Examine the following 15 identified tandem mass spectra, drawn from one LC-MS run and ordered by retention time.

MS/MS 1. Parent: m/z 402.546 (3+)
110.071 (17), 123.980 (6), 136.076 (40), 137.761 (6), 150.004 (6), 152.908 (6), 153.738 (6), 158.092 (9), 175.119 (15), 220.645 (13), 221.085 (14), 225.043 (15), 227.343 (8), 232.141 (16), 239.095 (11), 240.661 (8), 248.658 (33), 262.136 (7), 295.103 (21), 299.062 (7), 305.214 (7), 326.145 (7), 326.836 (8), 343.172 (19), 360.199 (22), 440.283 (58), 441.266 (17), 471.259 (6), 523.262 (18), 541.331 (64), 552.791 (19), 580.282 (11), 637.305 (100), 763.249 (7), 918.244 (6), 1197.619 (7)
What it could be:
#1 (tmtpro)-TYGGYQGR (prob. 99%)
Fragment annotation:
y1 +R	175.12
y2 +G	232.14
y3 +Q	360.20
y4 +Y	523.26
y4^2+	262.14
y5 +G	580.28
y6 +G	637.31
y1-NH3	158.09
y3-NH3	343.17
a2	541.33
imm. Y	136.08
intact tag	305.21

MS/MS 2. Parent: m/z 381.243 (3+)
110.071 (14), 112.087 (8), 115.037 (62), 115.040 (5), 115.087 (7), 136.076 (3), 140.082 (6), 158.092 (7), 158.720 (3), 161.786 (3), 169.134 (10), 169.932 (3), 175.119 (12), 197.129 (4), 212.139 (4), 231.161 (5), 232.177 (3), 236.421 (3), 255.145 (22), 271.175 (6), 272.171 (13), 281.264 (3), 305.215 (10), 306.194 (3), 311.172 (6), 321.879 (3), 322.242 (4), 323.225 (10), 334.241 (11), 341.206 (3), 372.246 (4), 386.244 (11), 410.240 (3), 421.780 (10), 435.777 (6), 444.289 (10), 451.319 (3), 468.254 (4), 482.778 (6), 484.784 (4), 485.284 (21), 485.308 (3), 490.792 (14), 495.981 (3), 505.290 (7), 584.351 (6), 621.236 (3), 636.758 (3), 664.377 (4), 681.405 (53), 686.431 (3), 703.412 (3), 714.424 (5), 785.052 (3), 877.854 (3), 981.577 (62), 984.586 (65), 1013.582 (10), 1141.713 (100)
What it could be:
#1 (tmtpro)-RPVNVPR (prob. 99%)
Fragment annotation:
y1 +R	175.12
y2 +P	272.17
y4 +NV	485.28
y5 +V	584.35
y6 +P	681.41
y6^2+	341.21
b1^2+ +(tmtpro)-R	231.16
b4^2+ +PVN	386.24
b5^2+ +V	435.78
y1-NH3	158.09
y2-NH3	255.15
y4-NH3	468.25
y6-NH3	664.38
b2-NH3^2+	271.18
p	1141.71
internal PVN	311.17
internal PVNV	410.24
imm. R-NH3	112.09
intact tag	305.22

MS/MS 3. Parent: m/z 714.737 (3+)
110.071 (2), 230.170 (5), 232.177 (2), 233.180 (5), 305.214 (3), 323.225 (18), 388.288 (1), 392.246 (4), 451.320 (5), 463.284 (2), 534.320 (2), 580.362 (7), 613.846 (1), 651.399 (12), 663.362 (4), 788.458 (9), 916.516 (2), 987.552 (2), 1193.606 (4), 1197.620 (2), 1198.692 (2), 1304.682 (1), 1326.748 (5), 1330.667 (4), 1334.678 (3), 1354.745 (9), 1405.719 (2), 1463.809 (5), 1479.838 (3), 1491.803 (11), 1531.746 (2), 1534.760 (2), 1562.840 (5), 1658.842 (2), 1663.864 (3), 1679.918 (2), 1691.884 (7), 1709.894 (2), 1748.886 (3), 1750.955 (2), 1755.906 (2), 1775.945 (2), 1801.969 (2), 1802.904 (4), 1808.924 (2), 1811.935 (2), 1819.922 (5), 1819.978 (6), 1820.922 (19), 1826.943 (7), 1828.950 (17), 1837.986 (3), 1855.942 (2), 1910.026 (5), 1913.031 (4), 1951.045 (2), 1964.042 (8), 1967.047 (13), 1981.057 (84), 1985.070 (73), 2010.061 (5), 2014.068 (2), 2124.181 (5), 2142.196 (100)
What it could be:
#1 (tmtpro)-QTETC(cam)LEAVLLEK(tmtpro) (prob. 90%)
Fragment annotation:
y1 +K(tmtpro)	451.32
y2 +E	580.36
y10	1479.84
b2 +(tmtpro)-QT	534.32
b3 +E	663.36
b11	1562.84
b12 +E	1691.88
p	2142.20
intact tag	305.21

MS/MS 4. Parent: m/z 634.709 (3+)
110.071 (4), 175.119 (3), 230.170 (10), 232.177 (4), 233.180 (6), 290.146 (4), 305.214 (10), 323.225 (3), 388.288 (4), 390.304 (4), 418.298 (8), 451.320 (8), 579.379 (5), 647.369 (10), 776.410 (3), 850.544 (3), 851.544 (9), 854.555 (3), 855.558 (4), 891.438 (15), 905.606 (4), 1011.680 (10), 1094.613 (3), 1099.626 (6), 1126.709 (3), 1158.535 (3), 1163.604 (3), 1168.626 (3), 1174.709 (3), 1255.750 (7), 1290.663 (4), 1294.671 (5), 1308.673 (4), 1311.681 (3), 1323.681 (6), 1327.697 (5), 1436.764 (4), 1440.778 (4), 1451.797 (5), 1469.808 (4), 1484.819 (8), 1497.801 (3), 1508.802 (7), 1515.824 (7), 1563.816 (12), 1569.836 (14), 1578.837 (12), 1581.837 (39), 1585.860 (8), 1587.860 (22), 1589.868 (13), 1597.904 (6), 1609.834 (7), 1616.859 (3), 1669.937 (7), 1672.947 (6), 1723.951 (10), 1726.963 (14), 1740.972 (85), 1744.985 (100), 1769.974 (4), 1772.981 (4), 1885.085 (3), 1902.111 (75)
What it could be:
#1 (tmtpro)-INDEDK(tmtpro)QK(tmtpro) (prob. 90%)
Fragment annotation:
y1 +K(tmtpro)	451.32
y2 +Q	579.38
y3 +K(tmtpro)	1011.68
y4 +D	1126.71
y5 +E	1255.75
y7 +ND	1484.82
b1 +(tmtpro)-I	418.30
b3 +ND	647.37
b4 +E	776.41
b5 +D	891.44
b7 +K(tmtpro)Q	1451.80
a1	390.30
p	1902.11
intact tag	305.21

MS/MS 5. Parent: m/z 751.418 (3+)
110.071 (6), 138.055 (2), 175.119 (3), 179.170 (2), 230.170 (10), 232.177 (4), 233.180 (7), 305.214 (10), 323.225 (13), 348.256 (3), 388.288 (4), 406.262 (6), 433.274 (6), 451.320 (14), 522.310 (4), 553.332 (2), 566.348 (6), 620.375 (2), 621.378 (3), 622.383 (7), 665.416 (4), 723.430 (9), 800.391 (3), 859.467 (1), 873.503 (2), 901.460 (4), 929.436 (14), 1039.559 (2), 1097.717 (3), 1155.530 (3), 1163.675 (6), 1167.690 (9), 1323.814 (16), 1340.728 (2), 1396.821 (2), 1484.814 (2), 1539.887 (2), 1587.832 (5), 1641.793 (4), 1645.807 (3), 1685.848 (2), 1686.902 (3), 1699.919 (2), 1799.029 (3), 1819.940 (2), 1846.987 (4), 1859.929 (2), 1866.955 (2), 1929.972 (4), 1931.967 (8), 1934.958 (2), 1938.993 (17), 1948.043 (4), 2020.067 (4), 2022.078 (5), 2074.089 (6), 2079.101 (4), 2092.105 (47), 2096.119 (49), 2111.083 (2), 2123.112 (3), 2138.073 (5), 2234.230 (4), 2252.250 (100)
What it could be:
#1 (tmtpro)-TFC(cam)SEPEK(tmtpro)VDK(tmtpro) (prob. 99%)
Fragment annotation:
y1 +K(tmtpro)	451.32
y2 +D	566.35
y3 +V	665.42
y4 +K(tmtpro)	1097.72
y6 +PE	1323.81
y8 +SE	1539.89
y9 +C(cam)	1699.92
y10 +F	1846.99
b1 +(tmtpro)-T	406.26
b2 +F	553.33
b4 +C(cam)S	800.39
b5 +E	929.44
b7 +PE	1155.53
b8 +K(tmtpro)	1587.83
b9 +V	1686.90
b10^2+ +D	901.46
p	2252.25
intact tag	305.21

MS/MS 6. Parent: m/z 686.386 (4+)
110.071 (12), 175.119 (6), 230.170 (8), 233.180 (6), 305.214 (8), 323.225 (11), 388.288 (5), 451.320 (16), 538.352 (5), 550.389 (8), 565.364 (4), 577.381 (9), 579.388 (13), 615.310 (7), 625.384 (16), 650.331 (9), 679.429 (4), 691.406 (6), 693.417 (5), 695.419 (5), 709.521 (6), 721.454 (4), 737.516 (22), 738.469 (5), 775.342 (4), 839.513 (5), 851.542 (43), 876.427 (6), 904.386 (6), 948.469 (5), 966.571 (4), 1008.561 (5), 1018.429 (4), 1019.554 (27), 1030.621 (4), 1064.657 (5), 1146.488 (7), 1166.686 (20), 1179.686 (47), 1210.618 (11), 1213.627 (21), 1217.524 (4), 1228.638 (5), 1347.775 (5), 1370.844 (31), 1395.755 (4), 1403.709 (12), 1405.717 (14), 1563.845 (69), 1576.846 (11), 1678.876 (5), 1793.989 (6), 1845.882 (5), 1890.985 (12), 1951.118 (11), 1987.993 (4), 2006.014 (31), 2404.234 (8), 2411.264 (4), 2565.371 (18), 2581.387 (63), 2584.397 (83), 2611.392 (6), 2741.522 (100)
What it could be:
#1 (tmtpro)-K(tmtpro)PTEDPANDTVDFPK(tmtpro)R (prob. 99%)
Fragment annotation:
y1 +R	175.12
y4 +FPK(tmtpro)	851.54
y5 +D	966.57
y7 +TV	1166.69
y9 +ND	1395.76
y11 +PA	1563.85
y12 +D	1678.88
y15 +PTE	2006.01
b1 +(tmtpro)-K(tmtpro)	737.52
b4 +PTE	1064.66
b5 +D	1179.69
b7 +PA	1347.78
b9 +ND	1576.85
y15-H2O	1987.99
a1	709.52
intact tag	305.21

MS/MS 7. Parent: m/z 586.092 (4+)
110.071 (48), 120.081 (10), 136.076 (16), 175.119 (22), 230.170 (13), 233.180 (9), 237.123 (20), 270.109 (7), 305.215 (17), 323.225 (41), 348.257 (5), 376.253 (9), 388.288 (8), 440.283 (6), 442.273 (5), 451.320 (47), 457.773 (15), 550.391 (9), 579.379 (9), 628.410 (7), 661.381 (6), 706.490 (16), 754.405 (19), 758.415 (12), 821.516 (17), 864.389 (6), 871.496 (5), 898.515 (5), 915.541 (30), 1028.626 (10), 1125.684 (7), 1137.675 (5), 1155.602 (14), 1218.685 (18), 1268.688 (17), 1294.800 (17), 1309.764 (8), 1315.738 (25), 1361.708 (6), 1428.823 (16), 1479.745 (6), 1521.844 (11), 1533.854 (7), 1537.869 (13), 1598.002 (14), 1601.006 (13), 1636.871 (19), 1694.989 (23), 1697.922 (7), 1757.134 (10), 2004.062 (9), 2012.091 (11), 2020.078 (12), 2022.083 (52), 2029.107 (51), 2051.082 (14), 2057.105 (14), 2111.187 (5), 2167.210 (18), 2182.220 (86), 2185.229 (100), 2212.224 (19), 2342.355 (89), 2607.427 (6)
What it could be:
#1 (tmtpro)-ALRPGDLPPSPDDVK(tmtpro)R (prob. 90%)
Fragment annotation:
y1 +R	175.12
y3 +VK(tmtpro)	706.49
y4 +D	821.52
b1 +(tmtpro)-A	376.25
b3^2+ +LR	323.23
b6^2+ +PGD	457.77
b3-NH3	628.41
a1	348.26
intact tag	305.22

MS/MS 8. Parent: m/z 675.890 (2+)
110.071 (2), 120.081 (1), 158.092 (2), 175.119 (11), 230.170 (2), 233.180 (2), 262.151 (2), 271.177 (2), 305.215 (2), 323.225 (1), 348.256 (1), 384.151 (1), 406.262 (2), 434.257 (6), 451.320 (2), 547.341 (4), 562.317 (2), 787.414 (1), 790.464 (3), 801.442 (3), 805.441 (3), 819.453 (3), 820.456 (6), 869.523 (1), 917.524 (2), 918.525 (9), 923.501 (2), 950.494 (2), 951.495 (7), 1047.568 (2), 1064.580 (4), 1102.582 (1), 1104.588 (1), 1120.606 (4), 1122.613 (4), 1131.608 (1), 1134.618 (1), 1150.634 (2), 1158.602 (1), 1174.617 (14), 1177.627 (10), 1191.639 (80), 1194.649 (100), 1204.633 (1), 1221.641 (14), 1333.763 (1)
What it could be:
#1 (tmtpro)-EIQSGMLLR (prob. 90%)
Fragment annotation:
y1 +R	175.12
y8	917.52
b1 +(tmtpro)-E	434.26
b2 +I	547.34
b5 +QSG	819.45
b6 +M	950.49
y1-NH3	158.09
y2-NH3	271.18
y7-NH3	787.41
b5-H2O	801.44
a1	406.26
intact tag	305.22

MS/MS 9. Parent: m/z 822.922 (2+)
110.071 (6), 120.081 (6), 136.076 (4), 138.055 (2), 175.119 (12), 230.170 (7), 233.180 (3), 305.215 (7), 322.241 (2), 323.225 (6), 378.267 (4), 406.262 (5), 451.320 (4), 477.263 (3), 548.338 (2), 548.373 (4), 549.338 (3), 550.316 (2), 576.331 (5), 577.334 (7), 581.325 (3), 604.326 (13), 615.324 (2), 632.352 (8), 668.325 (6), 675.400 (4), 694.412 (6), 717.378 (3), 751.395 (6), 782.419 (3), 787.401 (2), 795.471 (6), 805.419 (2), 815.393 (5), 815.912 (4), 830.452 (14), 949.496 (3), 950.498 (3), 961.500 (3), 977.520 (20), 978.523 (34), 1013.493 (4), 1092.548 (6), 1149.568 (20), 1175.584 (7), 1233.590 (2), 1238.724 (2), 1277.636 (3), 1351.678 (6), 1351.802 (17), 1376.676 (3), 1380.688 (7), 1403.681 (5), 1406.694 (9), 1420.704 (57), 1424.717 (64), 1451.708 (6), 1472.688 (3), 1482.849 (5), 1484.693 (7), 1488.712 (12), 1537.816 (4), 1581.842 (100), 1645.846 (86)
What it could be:
#1 (tmtpro)-TM(ox)DFPTPAAAFR (prob. 90%)
Fragment annotation:
y1 +R	175.12
y6	632.35
y8 +PT	830.45
y9 +F	977.52
y10 +D	1092.55
b1 +(tmtpro)-T	406.26
b3 +M(ox)D	668.33
b4 +F	815.39
b6 +PT	1013.49
y6-NH3	615.32
y11-CH4SO	1175.58
b3-CH4SO	604.33
b4-CH4SO	751.40
b6-CH4SO	949.50
a1	378.27
a4	787.40
imm. F	120.08
intact tag	305.22
b6-CH4SO isotope	950.50

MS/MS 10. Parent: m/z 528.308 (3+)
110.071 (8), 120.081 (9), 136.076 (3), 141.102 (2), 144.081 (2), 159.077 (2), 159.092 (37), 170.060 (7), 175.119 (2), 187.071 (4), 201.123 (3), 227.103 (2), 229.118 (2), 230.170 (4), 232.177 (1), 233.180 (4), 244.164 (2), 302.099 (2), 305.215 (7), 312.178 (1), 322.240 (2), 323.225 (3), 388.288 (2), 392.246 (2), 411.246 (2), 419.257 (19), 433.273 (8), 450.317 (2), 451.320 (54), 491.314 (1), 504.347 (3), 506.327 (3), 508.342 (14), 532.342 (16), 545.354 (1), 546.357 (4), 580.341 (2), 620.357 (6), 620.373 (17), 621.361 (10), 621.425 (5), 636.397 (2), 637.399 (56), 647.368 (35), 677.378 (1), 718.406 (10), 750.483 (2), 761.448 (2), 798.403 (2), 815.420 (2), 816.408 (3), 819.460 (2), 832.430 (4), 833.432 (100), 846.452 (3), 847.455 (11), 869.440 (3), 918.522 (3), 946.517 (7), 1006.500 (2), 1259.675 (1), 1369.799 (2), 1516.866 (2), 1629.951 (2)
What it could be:
#1 (tmtpro)-NLDADIWK(tmtpro) (prob. 99%)
Fragment annotation:
y1 +K(tmtpro)	451.32
y2 +W	637.40
y3 +I	750.48
b1 +(tmtpro)-N	419.26
b2 +L	532.34
b3 +D	647.37
b4 +A	718.41
b5 +D	833.43
b6 +I	946.52
y2-NH3	620.37
b5-H2O	815.42
b5-NH3	816.41
a2	504.35
a6	918.52
internal DA-CO	159.08
internal DA	187.07
internal LD-CO	201.12
internal LD	229.12
internal DAD	302.10
imm. W	159.09
intact tag	305.22

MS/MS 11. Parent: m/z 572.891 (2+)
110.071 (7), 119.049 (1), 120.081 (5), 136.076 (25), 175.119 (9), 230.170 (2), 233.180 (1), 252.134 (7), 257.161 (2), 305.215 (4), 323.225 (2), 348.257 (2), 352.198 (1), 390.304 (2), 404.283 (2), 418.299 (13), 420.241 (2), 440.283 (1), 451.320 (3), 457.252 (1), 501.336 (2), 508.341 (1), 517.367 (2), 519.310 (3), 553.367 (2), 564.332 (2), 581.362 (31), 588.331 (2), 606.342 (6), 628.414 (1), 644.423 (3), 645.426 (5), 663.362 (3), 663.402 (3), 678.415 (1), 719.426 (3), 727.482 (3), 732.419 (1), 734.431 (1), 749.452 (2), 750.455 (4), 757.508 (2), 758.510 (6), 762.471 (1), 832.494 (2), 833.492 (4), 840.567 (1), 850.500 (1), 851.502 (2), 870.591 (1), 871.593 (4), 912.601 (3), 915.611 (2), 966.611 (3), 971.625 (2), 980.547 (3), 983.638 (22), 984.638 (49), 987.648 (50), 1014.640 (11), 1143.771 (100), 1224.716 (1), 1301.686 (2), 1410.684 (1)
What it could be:
#1 (tmtpro)-LVQLLVR (prob. 90%)
Fragment annotation:
y1 +R	175.12
y5	628.41
y6 +V	727.48
b1 +(tmtpro)-L	418.30
b2 +V	517.37
b3 +Q	645.43
b4 +L	758.51
b5 +L	871.59
y2-NH3	257.16
a1	390.30
intact tag	305.22

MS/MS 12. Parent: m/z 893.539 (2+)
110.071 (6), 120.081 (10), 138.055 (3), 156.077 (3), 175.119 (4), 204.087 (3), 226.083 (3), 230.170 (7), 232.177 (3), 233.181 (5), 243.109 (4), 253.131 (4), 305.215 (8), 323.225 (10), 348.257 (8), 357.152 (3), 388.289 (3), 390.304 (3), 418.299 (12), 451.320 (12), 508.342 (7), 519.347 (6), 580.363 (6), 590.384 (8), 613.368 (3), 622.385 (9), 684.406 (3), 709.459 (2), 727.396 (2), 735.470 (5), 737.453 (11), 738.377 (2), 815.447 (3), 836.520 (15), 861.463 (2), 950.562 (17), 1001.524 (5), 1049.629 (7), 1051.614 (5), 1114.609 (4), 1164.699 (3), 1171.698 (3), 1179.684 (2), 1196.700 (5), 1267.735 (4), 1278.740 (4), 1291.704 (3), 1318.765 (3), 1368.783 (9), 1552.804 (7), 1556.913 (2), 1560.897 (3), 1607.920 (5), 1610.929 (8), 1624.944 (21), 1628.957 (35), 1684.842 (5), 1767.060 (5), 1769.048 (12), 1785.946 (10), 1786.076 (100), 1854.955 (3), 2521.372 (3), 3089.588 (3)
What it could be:
#1 (tmtpro)-LTAFVNTLNGK(tmtpro) (prob. 99%)
Fragment annotation:
y1 +K(tmtpro)	451.32
y2 +G	508.34
y3 +N	622.39
y4 +L	735.47
y7 +VNT	1049.63
y8 +F	1196.70
y9 +A	1267.74
y10 +T	1368.78
b1 +(tmtpro)-L	418.30
b2 +T	519.35
b3 +A	590.38
b4 +F	737.45
b5 +V	836.52
b6 +N	950.56
b7 +T	1051.61
b8 +L	1164.70
b9 +N	1278.74
a1	390.30
a4	709.46
p	1786.08
imm. F	120.08
intact tag	305.22

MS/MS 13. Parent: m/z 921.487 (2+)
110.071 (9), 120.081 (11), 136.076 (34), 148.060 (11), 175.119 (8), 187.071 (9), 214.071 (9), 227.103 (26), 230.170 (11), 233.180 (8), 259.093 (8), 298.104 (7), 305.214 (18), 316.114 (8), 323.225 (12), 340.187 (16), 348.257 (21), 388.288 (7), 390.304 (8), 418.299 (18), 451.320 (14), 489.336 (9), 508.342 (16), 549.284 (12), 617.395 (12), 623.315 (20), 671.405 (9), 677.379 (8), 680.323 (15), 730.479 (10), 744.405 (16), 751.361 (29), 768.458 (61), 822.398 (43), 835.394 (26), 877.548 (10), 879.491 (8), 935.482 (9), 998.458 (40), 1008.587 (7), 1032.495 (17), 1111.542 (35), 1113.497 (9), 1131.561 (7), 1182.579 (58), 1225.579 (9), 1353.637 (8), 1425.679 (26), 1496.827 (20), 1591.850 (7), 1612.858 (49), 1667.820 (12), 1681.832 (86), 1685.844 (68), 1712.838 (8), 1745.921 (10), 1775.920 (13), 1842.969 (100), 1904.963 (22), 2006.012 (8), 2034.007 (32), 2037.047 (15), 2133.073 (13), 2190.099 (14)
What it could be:
#1 (tmtpro)-LAQLFMMSQQQGR (prob. 90%)
Fragment annotation:
y1 +R	175.12
y10	1225.58
y11 +Q	1353.64
b1 +(tmtpro)-L	418.30
b2 +A	489.34
b3 +Q	617.40
b4 +L	730.48
b5 +F	877.55
b6 +M	1008.59
a1	390.30
imm. F	120.08
intact tag	305.21

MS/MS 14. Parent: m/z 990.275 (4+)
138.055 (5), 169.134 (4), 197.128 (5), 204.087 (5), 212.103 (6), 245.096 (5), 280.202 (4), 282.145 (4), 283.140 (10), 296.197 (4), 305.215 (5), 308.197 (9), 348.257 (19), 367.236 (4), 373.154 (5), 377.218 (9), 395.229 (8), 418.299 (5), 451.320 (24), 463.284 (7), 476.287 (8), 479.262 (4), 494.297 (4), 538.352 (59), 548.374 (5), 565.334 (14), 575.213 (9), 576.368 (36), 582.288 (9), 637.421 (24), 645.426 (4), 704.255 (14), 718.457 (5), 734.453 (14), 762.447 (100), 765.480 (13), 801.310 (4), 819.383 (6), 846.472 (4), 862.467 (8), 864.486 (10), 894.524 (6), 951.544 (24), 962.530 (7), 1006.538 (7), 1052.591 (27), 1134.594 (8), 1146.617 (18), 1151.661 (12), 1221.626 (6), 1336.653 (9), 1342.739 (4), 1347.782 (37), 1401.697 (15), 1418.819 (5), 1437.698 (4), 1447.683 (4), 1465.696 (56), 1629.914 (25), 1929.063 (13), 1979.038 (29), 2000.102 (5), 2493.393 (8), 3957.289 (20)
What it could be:
#1 (tmtpro)-SALWPM(ox)QSDEPPLSVAPTTPNAPVVTGEQVSK(tmtpro) (prob. 99%)
Fragment annotation:
y1 +K(tmtpro)	451.32
y2 +S	538.35
y3 +V	637.42
y4 +Q	765.48
y5 +E	894.52
y6 +G	951.54
y7 +T	1052.59
y8 +V	1151.66
y10 +PV	1347.78
y11 +A	1418.82
y13 +PN	1629.91
y16 +PTT	1929.06
y17 +A	2000.10
y22	2493.39
b2 +(tmtpro)-SA	463.28
b3 +L	576.37
b4 +W	762.45
b6 +PM(ox)	1006.54
b7 +Q	1134.59
b8 +S	1221.63
b9 +D	1336.65
b10 +E	1465.70
b10-CH4SO	1401.70
b10-H2O	1447.68
a3	548.37
a4	734.45
a10	1437.70
internal PV-CO	169.13
internal PV	197.13
internal PN	212.10
internal PM(ox)	245.10
internal PNA	283.14
internal PVV	296.20
internal PPL	308.20
internal APVV	367.24
internal PM(ox)Q	373.15
internal PPLS	395.23
internal PNAPV	479.26
internal PPLSV	494.30
internal PPLSVA	565.33
internal PM(ox)QSD	575.21
internal PTTPNA	582.29
internal PM(ox)QSDE	704.26
intact tag	305.22

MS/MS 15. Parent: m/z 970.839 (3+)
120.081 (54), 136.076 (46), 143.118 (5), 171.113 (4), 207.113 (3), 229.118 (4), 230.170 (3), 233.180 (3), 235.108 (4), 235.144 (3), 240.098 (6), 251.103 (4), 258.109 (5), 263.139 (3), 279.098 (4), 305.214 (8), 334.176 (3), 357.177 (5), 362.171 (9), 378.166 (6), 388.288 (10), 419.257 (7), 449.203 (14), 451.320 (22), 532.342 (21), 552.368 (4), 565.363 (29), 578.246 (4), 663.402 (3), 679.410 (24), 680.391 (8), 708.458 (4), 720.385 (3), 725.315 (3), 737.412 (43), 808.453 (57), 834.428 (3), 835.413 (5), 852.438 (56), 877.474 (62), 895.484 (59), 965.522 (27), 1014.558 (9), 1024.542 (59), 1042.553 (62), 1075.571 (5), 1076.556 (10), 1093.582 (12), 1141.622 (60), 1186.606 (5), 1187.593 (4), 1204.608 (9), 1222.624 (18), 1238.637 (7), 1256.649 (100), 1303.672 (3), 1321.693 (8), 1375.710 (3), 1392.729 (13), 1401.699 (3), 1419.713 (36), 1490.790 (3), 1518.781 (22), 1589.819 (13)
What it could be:
#1 (tmtpro)-NIFESFVDYVAVEQLDGDNK(tmtpro) (prob. 99%)
Fragment annotation:
y1 +K(tmtpro)	451.32
y2 +N	565.36
y3 +D	680.39
y4 +G	737.41
y5 +D	852.44
y6 +L	965.52
y7 +Q	1093.58
y8 +E	1222.62
y9 +V	1321.69
y10 +A	1392.73
b1 +(tmtpro)-N	419.26
b2 +I	532.34
b3 +F	679.41
b4 +E	808.45
b5 +S	895.48
b6 +F	1042.55
b7 +V	1141.62
b8 +D	1256.65
b9 +Y	1419.71
b10 +V	1518.78
b11 +A	1589.82
y4-NH3	720.39
y5-H2O	834.43
y5-NH3	835.41
y7-H2O	1075.57
y7-NH3	1076.56
y8-H2O	1204.61
y9-H2O	1303.67
y10-NH3	1375.71
b5-H2O	877.47
b6-H2O	1024.54
b8-H2O	1238.64
b9-H2O	1401.70
a6	1014.56
a10	1490.79
internal VA-CO	143.12
internal VA	171.11
internal SF-CO	207.11
internal VE	229.12
internal SF	235.11
internal YV-CO	235.14
internal EQ-H2O	240.10
internal DY-CO	251.10
internal EQ	258.11
internal YV	263.14
internal DY	279.10
internal SFV	334.18
internal VEQ	357.18
internal FVD	362.17
internal VDY	378.17
internal SFVD	449.20
imm. F	120.08
imm. Y	136.08
intact tag	305.21

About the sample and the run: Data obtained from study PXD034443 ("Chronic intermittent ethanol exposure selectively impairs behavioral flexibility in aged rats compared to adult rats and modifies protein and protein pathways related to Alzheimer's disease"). The sample was prepared from Rattus norvegicus. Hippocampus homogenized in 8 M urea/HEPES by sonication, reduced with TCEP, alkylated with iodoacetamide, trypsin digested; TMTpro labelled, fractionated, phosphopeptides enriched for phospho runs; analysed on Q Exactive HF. The sample: material: hippocampus; time: aged (70 weeks old at start); tmt mix: ethanol gavage and water gavage rats; fraction: 3. The protein sample was treated with trypsin for digestion. Instrument used: Q Exactive HF.